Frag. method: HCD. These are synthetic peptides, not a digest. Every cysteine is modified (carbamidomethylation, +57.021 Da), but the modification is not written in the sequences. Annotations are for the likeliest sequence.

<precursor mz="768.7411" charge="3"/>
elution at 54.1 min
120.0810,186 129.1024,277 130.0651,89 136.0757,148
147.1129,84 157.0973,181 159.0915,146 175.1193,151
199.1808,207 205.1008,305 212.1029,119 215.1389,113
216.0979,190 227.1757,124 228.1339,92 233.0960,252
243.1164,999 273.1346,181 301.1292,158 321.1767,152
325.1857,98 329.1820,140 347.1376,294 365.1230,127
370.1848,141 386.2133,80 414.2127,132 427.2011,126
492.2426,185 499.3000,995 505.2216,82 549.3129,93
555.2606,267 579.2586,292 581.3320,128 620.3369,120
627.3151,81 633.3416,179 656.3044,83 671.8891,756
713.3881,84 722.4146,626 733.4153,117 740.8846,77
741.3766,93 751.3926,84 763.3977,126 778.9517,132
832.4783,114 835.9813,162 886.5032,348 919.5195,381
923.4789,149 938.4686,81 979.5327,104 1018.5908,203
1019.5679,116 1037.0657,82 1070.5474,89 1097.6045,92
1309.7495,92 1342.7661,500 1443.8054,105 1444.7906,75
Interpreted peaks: 175.1193 y_1, 492.2426 y_4, 620.3369 y_5, 733.4153 y_6, 832.4783 y_7, 919.5195 y_8, 1018.5908 y_9, 1342.7661 y_12, 671.8891 y_12++, 1443.8054 y_13, 722.4146 y_13++, 778.9517 y_14++, 835.9813 y_15++, 886.5032 y_16++, 979.5327 y_17++, 233.0960 b_2, 347.1376 b_3, 205.1008 a_2, 325.1857 PNL internal, 329.1820 TNI internal, 159.0915 W immonium
Interpretation: TMNWTNITPNLVSVLKSTER
Certainty: confident
Modifications: none; Calculated monoisotopic mass: 2303.1944 Da; Precursor mass error: +3.1 ppm; Stretches of unproven order: T1-M2, P9-L11, S17-E19